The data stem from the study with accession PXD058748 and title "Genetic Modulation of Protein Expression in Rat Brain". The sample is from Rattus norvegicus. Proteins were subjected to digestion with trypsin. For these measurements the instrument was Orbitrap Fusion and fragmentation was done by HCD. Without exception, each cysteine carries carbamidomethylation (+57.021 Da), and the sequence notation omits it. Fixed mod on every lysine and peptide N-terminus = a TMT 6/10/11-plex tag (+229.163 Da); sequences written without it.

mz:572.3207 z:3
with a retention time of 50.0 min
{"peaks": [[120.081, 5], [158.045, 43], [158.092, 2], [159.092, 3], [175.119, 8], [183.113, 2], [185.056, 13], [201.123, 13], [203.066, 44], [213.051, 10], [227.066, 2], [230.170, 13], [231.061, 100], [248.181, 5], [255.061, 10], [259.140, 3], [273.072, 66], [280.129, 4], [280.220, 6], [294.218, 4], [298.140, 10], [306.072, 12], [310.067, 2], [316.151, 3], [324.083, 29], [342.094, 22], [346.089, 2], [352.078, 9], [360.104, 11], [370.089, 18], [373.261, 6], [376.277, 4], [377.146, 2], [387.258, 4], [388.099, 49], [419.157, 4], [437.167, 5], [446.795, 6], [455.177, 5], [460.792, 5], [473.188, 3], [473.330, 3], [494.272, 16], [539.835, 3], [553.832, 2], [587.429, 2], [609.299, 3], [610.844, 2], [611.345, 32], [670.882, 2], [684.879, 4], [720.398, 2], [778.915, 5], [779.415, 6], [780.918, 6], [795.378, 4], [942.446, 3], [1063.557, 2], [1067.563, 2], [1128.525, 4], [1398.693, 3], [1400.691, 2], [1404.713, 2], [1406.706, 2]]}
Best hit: KWFWDFATR
Probability correct: 99%
Mods: only the fixed ones; Chemical formula: C79[13C]8H121N17[15N]2O17; Calculated monoisotopic mass: 1713.9397 Da; Error: +0.3 ppm; Intensity explained: 18%; Backbone bonds with an ion: 8 of 8; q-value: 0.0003; Source protein: Hemopexin (Hpx, P20059); Order not shown by the fragments: none
Ions assigned:
F immonium	120.081
y1-NH3	158.092
W immonium	159.092
y1	175.119
whole tag	230.170
y2-NH3	259.140
b1(2+)	294.218
b2(2+)	387.258
b3(2+)	460.792
y4	494.272
b4(2+)	553.832
b1	587.429
y5	609.299
b5(2+)	611.345
b6(2+)	684.879
b7(2+)	720.398
y6	795.378
y7	942.446
y8	1128.525